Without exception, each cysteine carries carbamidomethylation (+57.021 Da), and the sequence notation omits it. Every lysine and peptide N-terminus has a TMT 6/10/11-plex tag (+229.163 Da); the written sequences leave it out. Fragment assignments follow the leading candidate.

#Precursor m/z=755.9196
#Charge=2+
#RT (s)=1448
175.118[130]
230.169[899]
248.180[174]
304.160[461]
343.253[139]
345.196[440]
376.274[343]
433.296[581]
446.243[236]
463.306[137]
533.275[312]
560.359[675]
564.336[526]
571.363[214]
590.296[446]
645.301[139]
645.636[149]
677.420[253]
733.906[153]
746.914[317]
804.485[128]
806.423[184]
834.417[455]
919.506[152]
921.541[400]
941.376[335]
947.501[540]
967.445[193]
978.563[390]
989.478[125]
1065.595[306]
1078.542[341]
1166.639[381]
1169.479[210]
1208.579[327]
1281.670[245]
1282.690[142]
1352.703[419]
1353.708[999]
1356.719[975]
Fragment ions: tag ion at 230.169, b1 at 345.196, y1 at 376.274, y2 at 433.296, b2 at 446.243, b3 at 533.275, y3 at 564.336, b4 at 590.296, y4 at 677.420, parent-H2O++ at 746.914, a6 at 806.423, b6 at 834.417, a7 at 919.506, y6 at 921.541, b7 at 947.501, y7 at 978.563, y8 at 1065.595, b8 at 1078.542, y9 at 1166.639
Suggested sequence: DTSGPFLMGK
Estimated confidence: confident, 99%
Mods: only the fixed ones | Chemical formula: C62[13C]8H113N13[15N]2O19S | Calculated mass: 1509.8267 Da | Mass error: -1.4 ppm | Matched intensity: 54% | Bonds covered: 8 of 9 | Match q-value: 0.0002 | Protein match: GST N-terminal domain-containing protein (CTHT_0068990, G0SH75) | Protein positions: 219-228 | Species: Chaetomium thermophilum | Precursor neutral mass: 1509.825 Da
Probable second peptide in the scan: IIDFGSACDER (2+, m/z 756.37): y1 at 175.118, y2 at 304.160, b3 at 571.363, y8 at 941.376, y10 at 1169.479, b9 at 1208.579

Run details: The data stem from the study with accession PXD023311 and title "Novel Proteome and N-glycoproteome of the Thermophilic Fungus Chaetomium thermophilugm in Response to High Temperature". The sample under study is from Thermochaetoides thermophila. The sample: strain: CGMCC 3.17990; material: mycelium; medium: CCM medium; time: 3 days growth; temperature: 30, 50 and 55 °C mixed in one TMT set; fraction: 10. Enzyme: trypsin. The instrument in this experiment was Q Exactive Plus; ions were fragmented by HCD.